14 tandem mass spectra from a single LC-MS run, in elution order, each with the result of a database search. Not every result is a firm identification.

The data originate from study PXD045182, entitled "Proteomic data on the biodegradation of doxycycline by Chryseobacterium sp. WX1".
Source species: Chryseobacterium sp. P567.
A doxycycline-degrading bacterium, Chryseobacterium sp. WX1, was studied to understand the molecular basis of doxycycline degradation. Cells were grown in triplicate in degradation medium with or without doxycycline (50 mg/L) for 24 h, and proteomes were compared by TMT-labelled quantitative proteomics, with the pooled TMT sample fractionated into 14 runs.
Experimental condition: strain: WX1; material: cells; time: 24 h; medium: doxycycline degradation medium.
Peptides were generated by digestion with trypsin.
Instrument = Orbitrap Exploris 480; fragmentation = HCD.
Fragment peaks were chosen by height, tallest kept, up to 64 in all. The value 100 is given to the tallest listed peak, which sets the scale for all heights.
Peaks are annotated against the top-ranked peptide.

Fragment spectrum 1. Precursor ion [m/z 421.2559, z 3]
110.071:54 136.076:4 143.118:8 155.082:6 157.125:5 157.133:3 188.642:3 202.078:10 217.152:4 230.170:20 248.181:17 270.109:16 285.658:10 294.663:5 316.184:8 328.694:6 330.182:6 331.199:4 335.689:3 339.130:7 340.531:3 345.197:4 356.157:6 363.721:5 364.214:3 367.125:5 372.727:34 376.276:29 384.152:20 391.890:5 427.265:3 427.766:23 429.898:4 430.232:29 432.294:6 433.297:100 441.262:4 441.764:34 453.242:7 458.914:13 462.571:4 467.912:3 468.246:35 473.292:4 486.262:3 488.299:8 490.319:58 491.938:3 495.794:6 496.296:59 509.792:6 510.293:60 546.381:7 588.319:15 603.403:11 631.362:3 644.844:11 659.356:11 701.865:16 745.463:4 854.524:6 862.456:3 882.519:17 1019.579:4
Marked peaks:
y(1)^2	188.642
y(2)^2	217.152
cleaved tag	230.170
b(3)-18^2	285.658
b(3)^2	294.663
b(4)^2	330.182
y(1)	376.276
y(2)	433.297
b(2)	473.292
y(3)	490.319
b(3)	588.319
y(4)	603.403
a(4)	631.362
b(4)	659.356
Proposed peptide: DK(+229.16)DALGGK(+229.16)
Certainty: 99%

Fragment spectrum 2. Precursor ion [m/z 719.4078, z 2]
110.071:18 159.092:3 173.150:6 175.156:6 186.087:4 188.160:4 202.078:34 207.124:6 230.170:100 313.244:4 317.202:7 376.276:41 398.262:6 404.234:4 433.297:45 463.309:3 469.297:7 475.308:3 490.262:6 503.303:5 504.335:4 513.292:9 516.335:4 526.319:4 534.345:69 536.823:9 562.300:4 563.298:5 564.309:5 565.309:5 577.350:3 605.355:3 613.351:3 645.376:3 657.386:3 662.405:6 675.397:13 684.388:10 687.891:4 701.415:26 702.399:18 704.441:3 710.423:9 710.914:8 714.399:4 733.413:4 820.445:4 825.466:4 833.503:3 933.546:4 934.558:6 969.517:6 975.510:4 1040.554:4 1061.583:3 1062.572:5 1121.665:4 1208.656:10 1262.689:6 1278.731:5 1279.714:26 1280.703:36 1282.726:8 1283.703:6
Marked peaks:
cleaved tag	230.170
y(1)	376.276
b(2)	398.262
y(5)-18^2	404.234
y(2)	463.309
b(3)	469.297
b(4)	526.319
y(3)	577.350
b(5)	613.351
b(6)	714.399
y(5)	825.466
y(7)	969.517
b(8)	975.510
y(8)	1040.554
Proposed peptide: (+229.16)-PAAGSTFNSK(+229.16)
Certainty: 90%

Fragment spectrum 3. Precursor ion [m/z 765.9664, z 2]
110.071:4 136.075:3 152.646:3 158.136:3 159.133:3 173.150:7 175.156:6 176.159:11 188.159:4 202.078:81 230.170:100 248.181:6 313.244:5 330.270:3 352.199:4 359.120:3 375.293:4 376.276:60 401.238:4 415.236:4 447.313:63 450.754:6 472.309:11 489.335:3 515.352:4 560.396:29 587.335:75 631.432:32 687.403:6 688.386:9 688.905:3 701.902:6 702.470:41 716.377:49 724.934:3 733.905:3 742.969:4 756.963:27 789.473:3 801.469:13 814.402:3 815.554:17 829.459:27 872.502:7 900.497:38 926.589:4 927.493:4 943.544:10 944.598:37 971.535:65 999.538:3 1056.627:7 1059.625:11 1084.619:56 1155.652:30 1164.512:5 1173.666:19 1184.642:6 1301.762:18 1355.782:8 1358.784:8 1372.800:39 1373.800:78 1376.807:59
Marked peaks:
cleaved tag	230.170
a(1)	330.270
internal-NDE	359.120
y(1)	376.276
b(5)^2	415.236
y(2)	447.313
b(6)^2	450.754
b(2)	472.309
y(3)	560.396
b(3)	587.335
y(4)	631.432
a(4)	688.386
y(5)	702.470
b(4)	716.377
prec-18^2	756.963
a(5)	801.469
y(6)	815.554
b(5)	829.459
a(6)	872.502
b(6)	900.497
y(7)-18	926.589
a(7)	943.544
y(7)	944.598
b(7)	971.535
a(8)	1056.627
y(8)	1059.625
b(8)	1084.619
b(9)	1155.652
y(9)	1173.666
Proposed peptide: K(+229.16)NDEIAAIAK(+229.16)
Certainty: 90%
Alternative assignments: (+229.16)-KNDEIAAIAK(+229.16) 10%

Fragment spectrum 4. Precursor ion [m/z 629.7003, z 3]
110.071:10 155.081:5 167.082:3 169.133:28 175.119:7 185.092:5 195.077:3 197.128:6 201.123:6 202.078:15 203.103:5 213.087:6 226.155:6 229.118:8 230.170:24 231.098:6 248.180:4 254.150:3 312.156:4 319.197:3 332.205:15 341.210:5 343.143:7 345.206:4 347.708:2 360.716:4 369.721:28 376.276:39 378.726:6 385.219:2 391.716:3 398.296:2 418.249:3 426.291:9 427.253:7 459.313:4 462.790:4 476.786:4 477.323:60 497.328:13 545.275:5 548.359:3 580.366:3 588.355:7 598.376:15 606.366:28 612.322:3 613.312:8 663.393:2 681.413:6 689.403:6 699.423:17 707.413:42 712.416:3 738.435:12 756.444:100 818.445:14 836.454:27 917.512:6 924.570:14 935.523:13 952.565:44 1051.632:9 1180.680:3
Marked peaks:
internal-GP	155.081
internal-PV-28	169.133
internal-TT-18	185.092
internal-PV	197.128
internal-VE-28	201.123
internal-TT	203.103
internal-ET-18	213.087
internal-VE	229.118
cleaved tag	230.170
internal-ET	231.098
internal-GPV	254.150
y(4)-18^2	345.206
y(1)	376.276
a(2)	398.296
b(2)	426.291
y(2)-18	459.313
y(2)	477.323
b(3)	497.328
b(4)-18	580.366
y(3)-18	588.355
b(4)	598.376
y(3)	606.366
b(5)-18	681.413
y(4)-18	689.403
b(5)	699.423
y(4)	707.413
b(6)-18	738.435
b(6)	756.444
y(5)-18	818.445
y(5)	836.454
y(6)-18	917.512
a(8)	924.570
y(6)	935.523
b(8)	952.565
b(9)	1051.632
b(10)	1180.680
Proposed peptide: (+229.16)-PVATTGPVVETETK(+229.16)
Certainty: 99%

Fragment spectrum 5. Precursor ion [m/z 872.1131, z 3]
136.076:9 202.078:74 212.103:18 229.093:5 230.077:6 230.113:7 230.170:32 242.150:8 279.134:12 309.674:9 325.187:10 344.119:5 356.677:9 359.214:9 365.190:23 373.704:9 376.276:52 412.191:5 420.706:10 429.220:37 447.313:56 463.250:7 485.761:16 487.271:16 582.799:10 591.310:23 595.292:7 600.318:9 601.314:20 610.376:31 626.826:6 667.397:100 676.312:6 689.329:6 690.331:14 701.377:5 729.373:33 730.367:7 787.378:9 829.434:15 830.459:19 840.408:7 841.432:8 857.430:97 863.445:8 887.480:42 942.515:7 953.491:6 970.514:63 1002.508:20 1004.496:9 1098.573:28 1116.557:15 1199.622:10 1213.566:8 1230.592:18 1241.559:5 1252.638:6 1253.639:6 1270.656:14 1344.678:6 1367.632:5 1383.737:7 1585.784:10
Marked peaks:
immonium Y	136.076
internal-QT-18	212.103
internal-NN	229.093
internal-ND	230.077
internal-QT	230.113
cleaved tag	230.170
internal-QI	242.150
internal-NND	344.119
b(1)	359.214
y(1)	376.276
y(2)	447.313
b(2)	487.271
b(3)	601.314
y(3)	610.376
y(4)	667.397
a(4)	701.377
b(4)	729.373
a(5)	829.434
y(5)	830.459
b(5)-17	840.408
b(5)	857.430
y(6)	887.480
a(6)	942.515
b(6)-17	953.491
b(6)	970.514
y(7)	1002.508
b(7)	1098.573
y(8)	1116.557
b(8)	1199.622
y(9)-17	1213.566
y(9)	1230.592
b(9)-18	1252.638
b(9)-17	1253.639
b(9)	1270.656
b(10)	1383.737
Proposed peptide: (+229.16)-EQNQQIQTALNNDGYGYAK(+229.16) picked at isotope +1
Certainty: 99%

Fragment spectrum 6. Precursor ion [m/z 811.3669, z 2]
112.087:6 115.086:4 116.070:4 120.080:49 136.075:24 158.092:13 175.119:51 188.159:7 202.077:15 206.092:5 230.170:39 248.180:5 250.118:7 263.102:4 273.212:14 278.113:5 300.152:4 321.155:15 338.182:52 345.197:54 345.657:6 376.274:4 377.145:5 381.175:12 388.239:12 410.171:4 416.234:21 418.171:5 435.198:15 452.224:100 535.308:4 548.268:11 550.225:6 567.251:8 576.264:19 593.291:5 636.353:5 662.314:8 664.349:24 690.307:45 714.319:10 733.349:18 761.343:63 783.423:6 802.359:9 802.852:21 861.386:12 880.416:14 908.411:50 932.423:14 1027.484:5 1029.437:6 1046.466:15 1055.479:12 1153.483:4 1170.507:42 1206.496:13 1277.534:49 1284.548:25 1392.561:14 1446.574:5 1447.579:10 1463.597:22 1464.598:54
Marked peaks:
immonium R-17	112.087
immonium F	120.080
immonium Y	136.075
y(1)-17	158.092
y(1)	175.119
cleaved tag	230.170
internal-NY-28	250.118
internal-FN(+0.98)	263.102
internal-NY	278.113
y(2)-17	321.155
y(2)	338.182
b(1)	345.197
internal-FN(+0.98)N	377.145
a(2)	388.239
internal-FFN(+0.98)	410.171
b(2)	416.234
y(3)-17	435.198
y(3)	452.224
a(3)	548.268
y(4)-17	550.225
y(4)	567.251
b(3)	576.264
a(4)	662.314
b(4)	690.307
y(5)	714.319
a(5)	733.349
b(5)	761.343
prec-18^2	802.359
prec-17^2	802.852
y(6)	861.386
a(6)	880.416
b(6)	908.411
y(7)	932.423
a(7)	1027.484
y(8)-17	1029.437
y(8)	1046.466
b(7)	1055.479
b(8)-17	1153.483
b(8)	1170.507
y(9)	1206.496
y(10)	1277.534
b(9)	1284.548
Proposed peptide: (+229.16)-DAC(+57.02)NAFFN(+0.98)NYR
Certainty: 99%

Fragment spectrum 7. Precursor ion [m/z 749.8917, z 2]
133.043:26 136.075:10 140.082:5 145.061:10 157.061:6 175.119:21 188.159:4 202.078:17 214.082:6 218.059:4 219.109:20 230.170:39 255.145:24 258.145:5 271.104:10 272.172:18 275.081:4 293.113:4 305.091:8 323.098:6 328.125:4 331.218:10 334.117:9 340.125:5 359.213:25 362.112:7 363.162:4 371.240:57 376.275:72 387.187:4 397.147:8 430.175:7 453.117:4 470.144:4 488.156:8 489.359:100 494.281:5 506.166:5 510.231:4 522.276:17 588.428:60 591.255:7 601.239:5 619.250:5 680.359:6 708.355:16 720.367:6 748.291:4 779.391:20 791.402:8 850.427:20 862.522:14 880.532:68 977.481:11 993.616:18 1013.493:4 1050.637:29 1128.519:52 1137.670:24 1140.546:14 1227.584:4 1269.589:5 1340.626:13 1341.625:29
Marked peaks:
immonium C(cam)	133.043
immonium Y	136.075
b(2)	145.061
internal-GC(+57.02)	218.059
cleaved tag	230.170
internal-SGL	258.145
internal-GGC(+57.02)	275.081
internal-EY	293.113
internal-GC(+57.02)S	305.091
a(4)	334.117
b(4)	362.112
y(1)	376.275
internal-SGLE	387.187
b(6)-18	488.156
y(2)	489.359
b(6)	506.166
y(3)	588.428
a(7)	591.255
b(7)-18	601.239
b(7)	619.250
b(8)	748.291
y(5)-18	862.522
y(5)	880.532
y(6)	993.616
y(7)	1050.637
y(8)	1137.670
Proposed peptide: SGGC(+57.02)SGLEYVLK(+229.16)
Certainty: 99%

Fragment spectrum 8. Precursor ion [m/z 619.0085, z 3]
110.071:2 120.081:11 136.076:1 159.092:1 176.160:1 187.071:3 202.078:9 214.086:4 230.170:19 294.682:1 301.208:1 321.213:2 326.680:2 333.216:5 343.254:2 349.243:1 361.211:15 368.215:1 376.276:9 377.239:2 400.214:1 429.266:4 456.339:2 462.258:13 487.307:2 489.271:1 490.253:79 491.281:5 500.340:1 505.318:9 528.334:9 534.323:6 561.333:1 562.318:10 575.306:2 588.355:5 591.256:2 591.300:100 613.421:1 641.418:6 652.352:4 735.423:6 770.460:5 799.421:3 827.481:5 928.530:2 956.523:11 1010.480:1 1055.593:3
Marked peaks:
immonium F	120.081
cleaved tag	230.170
y(3)-64^2	294.682
b(1)	301.208
y(3)^2	326.680
y(4)-64^2	368.215
y(1)	376.276
y(4)^2	400.214
b(2)	429.266
y(2)-18	487.307
a(3)	500.340
y(2)	505.318
b(3)	528.334
y(3)-64	588.355
a(4)	613.421
b(4)	641.418
y(3)	652.352
y(4)-64	735.423
b(5)	770.460
y(4)	799.421
b(6)	827.481
a(7)	928.530
b(7)	956.523
b(8)	1055.593
Proposed peptide: (+229.16)-AQVLEGEVFM(+15.99)EK(+229.16) picked at isotope +1
Certainty: 99%

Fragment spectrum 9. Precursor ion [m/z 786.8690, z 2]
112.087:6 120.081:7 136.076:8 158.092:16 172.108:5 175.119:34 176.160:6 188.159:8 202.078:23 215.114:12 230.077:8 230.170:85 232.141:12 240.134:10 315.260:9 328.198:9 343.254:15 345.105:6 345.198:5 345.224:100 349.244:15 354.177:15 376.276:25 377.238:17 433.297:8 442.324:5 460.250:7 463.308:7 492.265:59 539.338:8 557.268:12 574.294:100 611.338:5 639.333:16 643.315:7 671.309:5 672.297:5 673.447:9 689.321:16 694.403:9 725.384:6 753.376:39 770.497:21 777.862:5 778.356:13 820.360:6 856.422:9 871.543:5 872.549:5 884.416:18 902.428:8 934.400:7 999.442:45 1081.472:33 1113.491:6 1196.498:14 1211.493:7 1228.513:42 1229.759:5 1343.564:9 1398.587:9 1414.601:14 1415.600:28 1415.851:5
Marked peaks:
immonium R-17	112.087
immonium F	120.081
y(1)-17	158.092
y(1)	175.119
y(2)-17	215.114
internal-N(+0.98)N	230.077
cleaved tag	230.170
y(2)	232.141
y(3)-17	328.198
internal-N(+0.98)ND	345.105
y(3)	345.224
a(1)	349.244
b(1)	377.238
y(4)	460.250
b(2)	492.265
y(5)-17	557.268
y(5)	574.294
a(3)	611.338
b(3)	639.333
y(6)-18	671.309
y(6)-17	672.297
y(6)	689.321
a(4)	725.384
b(4)	753.376
prec-18^2	777.862
prec-17^2	778.356
y(7)	820.360
a(5)	856.422
b(5)	884.416
y(8)	934.400
b(6)	999.442
y(9)	1081.472
b(7)	1113.491
y(10)	1196.498
b(8)-17	1211.493
b(8)	1228.513
Proposed peptide: (+229.16)-FDFNMN(+0.98)NDLGR
Certainty: 99%

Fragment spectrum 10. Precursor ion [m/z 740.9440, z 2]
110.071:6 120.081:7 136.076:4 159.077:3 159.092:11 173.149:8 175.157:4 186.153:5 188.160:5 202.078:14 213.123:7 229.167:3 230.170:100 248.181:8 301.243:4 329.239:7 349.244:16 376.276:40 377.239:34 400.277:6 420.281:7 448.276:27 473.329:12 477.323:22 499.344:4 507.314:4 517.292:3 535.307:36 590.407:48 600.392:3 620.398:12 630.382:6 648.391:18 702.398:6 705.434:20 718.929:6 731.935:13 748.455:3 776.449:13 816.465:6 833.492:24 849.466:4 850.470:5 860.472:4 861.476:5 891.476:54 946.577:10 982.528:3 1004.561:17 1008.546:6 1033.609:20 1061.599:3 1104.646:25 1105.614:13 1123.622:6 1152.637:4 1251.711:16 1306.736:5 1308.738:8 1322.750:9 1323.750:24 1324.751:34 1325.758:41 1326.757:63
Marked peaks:
immonium F	120.081
cleaved tag	230.170
a(1)	301.243
b(1)	329.239
y(1)	376.276
b(2)	400.277
y(2)	473.329
b(3)	499.344
b(4)	600.392
y(3)	620.398
b(6)	860.472
b(6) M+1	861.476
Proposed peptide: (+229.16)-VAVTMEFPK(+229.16) picked at isotope +1
Certainty: 75%

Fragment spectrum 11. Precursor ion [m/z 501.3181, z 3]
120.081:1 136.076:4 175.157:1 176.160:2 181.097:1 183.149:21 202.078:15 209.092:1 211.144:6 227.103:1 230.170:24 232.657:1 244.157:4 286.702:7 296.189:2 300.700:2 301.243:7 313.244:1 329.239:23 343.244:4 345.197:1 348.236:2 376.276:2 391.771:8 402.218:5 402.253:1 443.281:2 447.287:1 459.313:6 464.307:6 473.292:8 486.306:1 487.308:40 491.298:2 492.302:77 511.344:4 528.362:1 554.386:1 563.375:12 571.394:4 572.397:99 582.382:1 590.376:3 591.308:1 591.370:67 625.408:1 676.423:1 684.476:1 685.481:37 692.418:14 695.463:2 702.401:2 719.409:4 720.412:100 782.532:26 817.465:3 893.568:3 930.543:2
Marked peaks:
immonium Y	136.076
internal-PL-28	183.149
internal-EP-18	209.092
internal-PL	211.144
internal-EP	227.103
cleaved tag	230.170
y(3)^2	286.702
a(1)	301.243
b(1)	329.239
y(4)^2	343.244
y(1)	376.276
y(5)^2	391.771
y(6)-18^2	447.287
y(2)	459.313
a(2)	464.307
b(2)	492.302
y(3)-18	554.386
a(3)	563.375
y(3)	572.397
b(3)	591.370
y(4)	685.481
a(4)	692.418
b(4)-18	702.401
b(4)	720.412
y(5)	782.532
b(5)	817.465
y(6)-18	893.568
b(6)	930.543
Proposed peptide: (+229.16)-VYVEPLLT(-18.01)K(+229.16)
Certainty: 90%

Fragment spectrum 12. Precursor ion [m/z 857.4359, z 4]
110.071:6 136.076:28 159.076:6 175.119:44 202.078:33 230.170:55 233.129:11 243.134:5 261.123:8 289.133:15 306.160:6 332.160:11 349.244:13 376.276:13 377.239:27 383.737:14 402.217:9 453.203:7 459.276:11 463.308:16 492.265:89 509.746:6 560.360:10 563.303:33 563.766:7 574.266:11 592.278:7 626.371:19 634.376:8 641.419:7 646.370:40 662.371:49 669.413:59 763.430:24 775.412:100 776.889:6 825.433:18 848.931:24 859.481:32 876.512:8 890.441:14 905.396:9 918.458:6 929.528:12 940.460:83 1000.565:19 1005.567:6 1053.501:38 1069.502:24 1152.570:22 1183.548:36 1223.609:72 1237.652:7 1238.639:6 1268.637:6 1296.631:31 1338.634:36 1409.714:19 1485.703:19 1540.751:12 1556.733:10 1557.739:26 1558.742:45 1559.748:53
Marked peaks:
immonium H	110.071
immonium Y	136.076
cleaved tag	230.170
y(1)	376.276
b(2)	459.276
y(2)	463.308
y(3)	626.371
a(4)	641.419
b(4)	669.413
y(4)	763.430
y(5)-17	859.481
y(5)	876.512
y(14)^2	918.458
b(6)	929.528
b(7)	1000.565
y(8)	1237.652
Proposed peptide: (+229.16)-QTPLPYAYN(+0.98)ALEGNIDAQTMEIHYSK(+229.16)
Certainty: 45%
Alternative assignments: (+229.16)-QTPLPYAYNALEGN(+0.98)IDAQTMEIHYSK(+229.16) 30%; (+229.16)-QTPLPYAYNALEGNIDAQ(+0.98)TMEIHYSK(+229.16) 10%

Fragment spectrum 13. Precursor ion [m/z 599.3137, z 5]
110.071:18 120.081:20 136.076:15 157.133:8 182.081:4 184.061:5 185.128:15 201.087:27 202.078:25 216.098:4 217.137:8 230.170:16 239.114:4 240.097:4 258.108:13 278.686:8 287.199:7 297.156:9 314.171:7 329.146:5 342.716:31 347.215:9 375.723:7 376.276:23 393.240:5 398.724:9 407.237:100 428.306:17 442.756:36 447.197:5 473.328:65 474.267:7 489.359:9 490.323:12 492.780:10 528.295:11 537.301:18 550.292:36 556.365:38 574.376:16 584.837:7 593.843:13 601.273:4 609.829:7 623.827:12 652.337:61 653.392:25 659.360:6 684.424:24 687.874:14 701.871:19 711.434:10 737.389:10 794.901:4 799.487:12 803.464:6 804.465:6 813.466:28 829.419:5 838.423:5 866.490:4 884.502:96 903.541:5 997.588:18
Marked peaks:
immonium H	110.071
immonium F	120.081
immonium Y	136.076
internal-TN	216.098
cleaved tag	230.170
internal-HT	239.114
y(3)-18^2	278.686
y(4)-18^2	347.215
y(1)	376.276
internal-PPHD	447.197
y(2)	473.328
b(2)	490.323
b(6)^2	492.780
y(7)-18^2	528.295
y(7)^2	537.301
b(7)^2	550.292
y(3)-18	556.365
y(3)	574.376
y(8)-18^2	584.837
y(8)^2	593.843
b(8)^2	623.827
b(9)^2	652.337
b(3)	653.392
y(9)^2	659.360
b(10)^2	701.871
y(4)	711.434
b(11)^2	737.389
b(12)^2	794.901
b(13)-18^2	829.419
b(13)^2	838.423
Proposed peptide: (+229.16)-FIYPPHDFGVAN(+0.98)SMITNFHTPK(+229.16)
Certainty: 90%

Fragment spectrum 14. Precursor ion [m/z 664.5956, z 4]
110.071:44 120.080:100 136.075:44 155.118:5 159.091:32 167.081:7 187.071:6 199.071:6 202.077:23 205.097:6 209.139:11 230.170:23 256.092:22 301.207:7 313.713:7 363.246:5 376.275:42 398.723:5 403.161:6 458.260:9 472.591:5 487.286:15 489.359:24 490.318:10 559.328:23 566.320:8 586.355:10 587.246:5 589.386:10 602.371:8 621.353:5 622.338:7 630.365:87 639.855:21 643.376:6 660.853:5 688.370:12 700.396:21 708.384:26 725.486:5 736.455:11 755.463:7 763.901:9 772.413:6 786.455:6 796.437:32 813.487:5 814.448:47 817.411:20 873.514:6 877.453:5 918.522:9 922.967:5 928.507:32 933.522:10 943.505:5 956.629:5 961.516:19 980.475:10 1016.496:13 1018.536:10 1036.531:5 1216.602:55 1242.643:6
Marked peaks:
immonium H	110.071
immonium F	120.080
immonium Y	136.075
cleaved tag	230.170
y(1)	376.275
y(2)	490.318
y(3)	589.386
b(4)	688.370
y(4)	736.455
b(5)	817.411
y(5)	873.514
b(6)	980.475
Proposed peptide: (+229.16)-TELDEYFQQNADVHFVNK(+229.16)
Certainty: 85%